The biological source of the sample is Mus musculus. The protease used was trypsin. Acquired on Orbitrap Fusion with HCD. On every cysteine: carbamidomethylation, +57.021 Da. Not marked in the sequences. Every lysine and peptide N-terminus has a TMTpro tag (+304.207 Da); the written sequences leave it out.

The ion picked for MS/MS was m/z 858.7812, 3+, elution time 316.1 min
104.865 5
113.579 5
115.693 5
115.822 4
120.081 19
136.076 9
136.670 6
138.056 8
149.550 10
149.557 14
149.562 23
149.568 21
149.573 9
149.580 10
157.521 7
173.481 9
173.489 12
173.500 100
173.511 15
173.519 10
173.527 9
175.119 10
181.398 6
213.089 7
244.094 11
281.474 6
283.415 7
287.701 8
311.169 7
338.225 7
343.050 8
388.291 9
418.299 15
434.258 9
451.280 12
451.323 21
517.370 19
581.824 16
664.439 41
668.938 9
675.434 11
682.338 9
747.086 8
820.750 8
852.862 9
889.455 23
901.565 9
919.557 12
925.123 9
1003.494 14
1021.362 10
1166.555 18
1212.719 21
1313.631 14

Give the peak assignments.
| m/z | ion |
|---|---|
| 175.119 | y1 |
| 889.455 | y7 |
| 1003.494 | y8 |
| 1166.555 | y9 |
| 1313.631 | y10 |
| 418.299 | b1 |
| 517.370 | b2 |
| 664.439 | b3 |
| 919.557 | b6 |
| 311.169 | internal NPV |
| 120.081 | imm. F |
| 136.076 | imm. Y |

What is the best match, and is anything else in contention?
IVFPSANEVFYNPVQEFNR - 99%

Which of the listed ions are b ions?
b1, b2, b3 and b6.

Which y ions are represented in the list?
y1, y7, y8, y9 and y10.

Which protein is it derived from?
tRNA (guanine(26)-N(2))-dimethyltransferase (Trmt1, Q3TX08), residues 65 to 83.